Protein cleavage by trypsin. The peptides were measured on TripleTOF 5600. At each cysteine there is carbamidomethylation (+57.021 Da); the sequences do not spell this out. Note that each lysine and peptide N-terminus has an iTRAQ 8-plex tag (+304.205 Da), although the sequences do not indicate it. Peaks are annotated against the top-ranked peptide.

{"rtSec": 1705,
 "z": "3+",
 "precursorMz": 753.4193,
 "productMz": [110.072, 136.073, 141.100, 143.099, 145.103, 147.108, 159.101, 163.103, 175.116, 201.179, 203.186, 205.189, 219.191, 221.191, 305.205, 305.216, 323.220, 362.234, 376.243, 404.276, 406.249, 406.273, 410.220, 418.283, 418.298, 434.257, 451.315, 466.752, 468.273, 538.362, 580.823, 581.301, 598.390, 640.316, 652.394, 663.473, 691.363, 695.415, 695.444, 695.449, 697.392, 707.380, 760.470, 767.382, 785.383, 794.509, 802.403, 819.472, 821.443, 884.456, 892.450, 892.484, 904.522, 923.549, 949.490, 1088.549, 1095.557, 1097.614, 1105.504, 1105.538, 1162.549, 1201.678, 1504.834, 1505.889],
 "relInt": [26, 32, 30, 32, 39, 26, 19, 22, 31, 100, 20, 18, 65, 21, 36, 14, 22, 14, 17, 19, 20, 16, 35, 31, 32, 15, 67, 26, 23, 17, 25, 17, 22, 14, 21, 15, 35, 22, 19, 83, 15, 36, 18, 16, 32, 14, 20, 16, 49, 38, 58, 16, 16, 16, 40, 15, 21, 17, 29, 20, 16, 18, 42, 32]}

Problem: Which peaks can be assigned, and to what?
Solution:
y(1) 451.315
y(2) 598.390
y(3) 695.444
y(4) 794.509
y(5) 923.549
b(4) 707.380
b(5) 821.443
b(6) 892.484
b(7) 949.490
b(9)-H2O 1105.538

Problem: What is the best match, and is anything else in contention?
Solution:
#1 TSVDNAGSSVLEVPFK | confident

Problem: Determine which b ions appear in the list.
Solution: b4, b5, b6 and b7.

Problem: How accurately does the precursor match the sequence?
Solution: theoretical_mz=753.4211; error=-2.4 ppm.